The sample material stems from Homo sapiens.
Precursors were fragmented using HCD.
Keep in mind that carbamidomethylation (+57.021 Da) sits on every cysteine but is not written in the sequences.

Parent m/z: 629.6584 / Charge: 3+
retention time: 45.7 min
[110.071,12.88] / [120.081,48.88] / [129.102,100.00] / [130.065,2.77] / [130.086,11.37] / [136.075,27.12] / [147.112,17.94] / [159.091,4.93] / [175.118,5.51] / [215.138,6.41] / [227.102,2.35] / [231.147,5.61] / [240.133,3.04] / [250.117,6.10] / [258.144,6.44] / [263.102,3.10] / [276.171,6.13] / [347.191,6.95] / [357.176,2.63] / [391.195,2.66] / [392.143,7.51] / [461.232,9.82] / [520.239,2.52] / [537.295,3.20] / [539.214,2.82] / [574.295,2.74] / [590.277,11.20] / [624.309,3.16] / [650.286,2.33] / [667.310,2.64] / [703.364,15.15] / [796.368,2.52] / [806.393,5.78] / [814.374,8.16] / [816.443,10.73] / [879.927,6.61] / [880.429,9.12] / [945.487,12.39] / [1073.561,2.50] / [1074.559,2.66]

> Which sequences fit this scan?
KFDEFFKELLENAEK
Estimated confidence: 0.99

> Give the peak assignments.
immonium F (120.081) | y1-18 (129.102) | y1-17 (130.086) | y1 (147.112) | y2-18 (258.144) | internal FD (263.102) | b2 (276.171) | y3 (347.191) | internal LEN (357.176) | b3 (391.195) | internal FDE (392.143) | y4 (461.232) | b4 (520.239) | y9^2 (537.295) | internal FDEF (539.214) | y5 (590.277) | b5-17 (650.286) | b5 (667.310) | y6 (703.364) | b6-18 (796.368) | b13^2 (806.393) | b6 (814.374) | y7 (816.443) | y14^2 (879.927) | y14^2 M+1 (880.429) | y8 (945.487)